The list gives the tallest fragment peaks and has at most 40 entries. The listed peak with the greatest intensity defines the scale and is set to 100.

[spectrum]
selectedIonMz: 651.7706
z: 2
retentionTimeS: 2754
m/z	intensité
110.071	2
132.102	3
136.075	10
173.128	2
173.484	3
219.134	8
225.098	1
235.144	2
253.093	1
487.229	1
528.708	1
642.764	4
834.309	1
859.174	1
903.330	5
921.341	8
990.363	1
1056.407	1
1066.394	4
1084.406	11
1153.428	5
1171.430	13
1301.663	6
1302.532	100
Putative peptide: YVDHM[Oxidation]DGSYSL (prob. 0.90)
PTMs: oxidation on M5 | Formula: C56H79N13O21S | Theoretical neutral mass: 1301.5234 Da | Precursor error: +2.5 ppm | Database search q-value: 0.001 | Protein: Actin-binding protein WASF1 (WASF1, Q92558) | Location: 242-252 | Taxon: Homo sapiens
Identified fragments: 1302.532: precursor | 1171.430: b(10) | 1084.406: b(9) | 136.075: immonium Y | 219.134: y(2) | 921.341: b(8) | 1153.428: b(10)-18 | 903.330: b(8)-18 | 1066.394: b(9)-18 | 642.764: precursor-18^2 | 132.102: y(1) | 235.144: a(2) | 110.071: immonium H | 1056.407: a(9) | 834.309: b(7)

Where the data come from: Taxonomy: Homo sapiens. Sample conditions: run type: fraction series; strain: SK-N-MC expressing HLA-A*02:01; material: cells; health: Ewing sarcoma; treatment: untreated; extract: HLA class I peptides (bb7.2 immunoprecipitation); fraction: 8. Enzyme field: none; sample not digested. Measurements were performed with Orbitrap Fusion as the instrument.